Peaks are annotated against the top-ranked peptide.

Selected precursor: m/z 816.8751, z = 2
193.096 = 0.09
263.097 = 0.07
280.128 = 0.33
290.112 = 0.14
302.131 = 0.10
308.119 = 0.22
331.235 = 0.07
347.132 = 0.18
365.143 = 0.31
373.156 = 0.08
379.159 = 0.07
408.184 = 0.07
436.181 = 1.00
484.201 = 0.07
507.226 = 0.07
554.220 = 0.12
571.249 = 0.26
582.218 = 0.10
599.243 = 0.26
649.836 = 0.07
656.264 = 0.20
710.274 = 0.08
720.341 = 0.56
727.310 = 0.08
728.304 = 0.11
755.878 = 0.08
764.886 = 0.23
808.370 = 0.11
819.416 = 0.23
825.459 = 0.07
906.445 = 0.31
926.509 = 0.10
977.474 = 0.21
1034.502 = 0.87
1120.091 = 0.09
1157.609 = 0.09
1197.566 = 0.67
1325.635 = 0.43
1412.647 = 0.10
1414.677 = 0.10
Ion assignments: 436.181 -> b4 | 1034.502 -> y10 | 1197.566 -> y11 | 720.341 -> y6 | 1325.635 -> y13 | 280.128 -> a2 | 906.445 -> y8 | 365.143 -> b3 | 599.243 -> b5 | 571.249 -> a5 | 819.416 -> y7 | 308.119 -> b2 | 977.474 -> y9 | 656.264 -> b6 | 347.132 -> b3-H2O | 290.112 -> b2-H2O | 808.370 -> prec-NH3++ | 1412.647 -> y14 | 302.131 -> internal VSD | 193.096 -> a1 | 727.310 -> b7 | 408.184 -> a4 | 379.159 -> internal SGAY
Assignment: [+57.0215]-YSGAYGASVSDEELK
Certainty: 85%
Close rivals: other, probability 15%
Molecular formula: C70H105N17O28 | Intensity explained: 81% | Backbone bonds with an ion: 9 of 14 | Protein match: MICOS complex subunit MIC19 (CHCHD3, Q9NX63) | Protein positions: 49-63 | Taxon: Homo sapiens | Neutral mass: 1631.736 Da | Residues whose order the peaks leave open: S10-K15

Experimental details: This one is from Homo sapiens. Experimental condition: strain: FreeStyle 293-F; material: cells; treatment: biotinylated GCGR agonist; dose: 1 µM; time: 10 min. The protease here was trypsin.